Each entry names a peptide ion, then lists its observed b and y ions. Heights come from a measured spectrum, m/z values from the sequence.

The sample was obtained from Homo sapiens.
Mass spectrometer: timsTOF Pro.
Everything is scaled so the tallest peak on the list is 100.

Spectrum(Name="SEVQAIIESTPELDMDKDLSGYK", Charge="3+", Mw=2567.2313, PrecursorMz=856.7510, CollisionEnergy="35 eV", mz=[444.209, 515.246, 586.269, 741.414, 849.898, 970.961, 1027.504, 1063.022, 1101.528, 1127.051, 1171.530], intensity=[38, 48, 81, 80, 100, 63, 80, 72, 66, 96, 66], label=["b4", "b5", "y10(2+)", "b7", "y15(2+)", "y17(2+)", "y18(2+)", "y19(2+)", "b20(2+)", "y20(2+)", "y10"])

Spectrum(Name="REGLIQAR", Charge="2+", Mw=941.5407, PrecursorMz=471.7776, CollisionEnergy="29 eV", mz=[246.156, 286.151, 374.215, 456.257, 487.299, 569.341, 600.383, 657.404, 697.399, 768.436, 786.447], intensity=[13, 32, 87, 75, 55, 47, 68, 61, 100, 35, 38], label=["y2", "b2", "y3", "b4", "y4", "b5", "y5", "y6", "b6", "b7", "y7"])

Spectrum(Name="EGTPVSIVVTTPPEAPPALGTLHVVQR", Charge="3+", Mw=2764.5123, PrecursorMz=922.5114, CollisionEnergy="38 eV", mz=[319.690, 484.240, 571.272, 644.380, 684.356, 783.425, 841.473, 852.505, 882.493, 891.997, 909.526, 942.521, 983.541, 992.055, 1041.589, 1141.647], intensity=[84, 37, 48, 83, 43, 73, 100, 37, 77, 39, 19, 31, 35, 75, 34, 100], label=["y5(2+)", "b5", "b6", "y12(2+)", "b7", "b8", "y16(2+)", "y7", "b9", "y17(2+)", "y8", "y18(2+)", "b10", "y19(2+)", "y20(2+)", "y22(2+)"])

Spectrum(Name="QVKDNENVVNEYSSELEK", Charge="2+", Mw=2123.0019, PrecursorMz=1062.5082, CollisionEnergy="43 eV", mz=[276.155, 605.314, 714.342, 828.385, 855.409, 1026.521, 1098.495, 1197.563, 1410.675], intensity=[23, 48, 58, 25, 43, 100, 72, 73, 37], label=["y2", "y5", "b6", "b7", "y7", "b9", "y9", "y10", "y12"])

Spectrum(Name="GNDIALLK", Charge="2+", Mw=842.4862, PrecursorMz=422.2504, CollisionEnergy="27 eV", mz=[260.197, 287.099, 444.318, 557.402, 672.429], intensity=[67, 78, 100, 60, 40], label=["y2", "b3", "y4", "y5", "y6"])

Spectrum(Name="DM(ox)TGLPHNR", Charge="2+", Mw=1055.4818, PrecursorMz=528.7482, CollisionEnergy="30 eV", mz=[263.070, 421.139, 523.274, 636.358, 693.379, 794.427], intensity=[75, 62, 100, 60, 70, 66], label=["b2", "b4", "y4", "y5", "y6", "y7"])

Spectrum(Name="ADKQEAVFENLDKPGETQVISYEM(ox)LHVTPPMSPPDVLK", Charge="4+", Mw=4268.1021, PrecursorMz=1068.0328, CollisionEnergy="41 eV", mz=[443.225, 572.267, 623.309, 643.305, 668.398, 709.379, 742.373, 744.870, 983.523, 1080.576, 1181.623, 1342.669, 1360.638, 1417.751], intensity=[68, 39, 62, 40, 18, 68, 43, 69, 59, 44, 100, 51, 20, 32], label=["b4", "b5", "b11(2+)", "b6", "y6", "y13(2+)", "b7", "b13(2+)", "y9", "y10", "y11", "y24(2+)", "b12", "y13"])